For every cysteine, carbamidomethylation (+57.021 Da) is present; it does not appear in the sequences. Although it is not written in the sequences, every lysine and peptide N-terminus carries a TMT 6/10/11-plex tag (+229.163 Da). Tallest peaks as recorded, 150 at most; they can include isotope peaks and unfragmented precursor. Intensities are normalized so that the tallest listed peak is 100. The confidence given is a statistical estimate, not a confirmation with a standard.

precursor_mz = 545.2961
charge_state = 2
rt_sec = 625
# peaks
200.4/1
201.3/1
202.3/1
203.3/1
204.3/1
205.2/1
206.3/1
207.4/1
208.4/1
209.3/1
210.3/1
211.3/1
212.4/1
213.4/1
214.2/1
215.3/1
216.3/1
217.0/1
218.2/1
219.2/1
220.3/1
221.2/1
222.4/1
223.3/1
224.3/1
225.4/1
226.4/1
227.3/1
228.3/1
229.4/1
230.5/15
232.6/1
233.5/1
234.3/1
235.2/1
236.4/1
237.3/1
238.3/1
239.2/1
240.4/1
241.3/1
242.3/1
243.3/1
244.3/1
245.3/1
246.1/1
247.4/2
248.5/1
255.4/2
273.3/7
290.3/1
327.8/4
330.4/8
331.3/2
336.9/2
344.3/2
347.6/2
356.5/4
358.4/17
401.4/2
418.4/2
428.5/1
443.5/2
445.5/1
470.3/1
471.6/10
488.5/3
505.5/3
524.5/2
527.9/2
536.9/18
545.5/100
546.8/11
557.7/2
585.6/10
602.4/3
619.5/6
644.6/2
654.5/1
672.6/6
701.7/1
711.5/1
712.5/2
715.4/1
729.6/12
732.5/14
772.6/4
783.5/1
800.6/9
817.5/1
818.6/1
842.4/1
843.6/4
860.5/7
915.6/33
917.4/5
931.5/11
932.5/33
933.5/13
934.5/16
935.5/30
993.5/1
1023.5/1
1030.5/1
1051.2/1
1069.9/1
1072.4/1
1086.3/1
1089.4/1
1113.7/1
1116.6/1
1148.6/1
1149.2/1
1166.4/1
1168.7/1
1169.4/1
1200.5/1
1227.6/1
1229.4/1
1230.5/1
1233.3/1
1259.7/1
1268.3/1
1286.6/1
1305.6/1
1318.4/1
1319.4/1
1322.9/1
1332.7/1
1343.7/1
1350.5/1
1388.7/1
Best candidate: QLNSGADR (prob. 99%)
Molecular formula: C41[13C]4H77N14[15N]O16 | Mass error: -0.1 ppm | Explained intensity: 35% | Protein match: Calcium-activated chloride channel regulator 1 (Clca1, Q9D7Z6)
Annotation:
- y2, 290.3
- y4, 418.4
- y5, 505.5
- y6, 619.5
- y7, 732.5
- b1, 358.4
- b2, 471.6
- b3, 585.6
- b4, 672.6
- b5, 729.6
- b6, 800.6
- b7, 915.6
- y2-NH3, 273.3
- y3-NH3, 344.3
- y4-NH3, 401.4
- y6-NH3, 602.4
- y7-NH3, 715.4
- b4-H2O, 654.5
- b5-H2O, 711.5
- b5-NH3, 712.5
- b6-NH3, 783.5
- a1, 330.4
- a2, 443.5
- a4, 644.6
- a5, 701.7
- a6, 772.6

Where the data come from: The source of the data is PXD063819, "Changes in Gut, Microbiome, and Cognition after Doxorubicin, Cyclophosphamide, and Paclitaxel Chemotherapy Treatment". The sample derives from Mus musculus. Digest: trypsin. Mass spectrometer used: Orbitrap Eclipse. Fragments were measured at unit resolution, so match them within 0.5 m/z.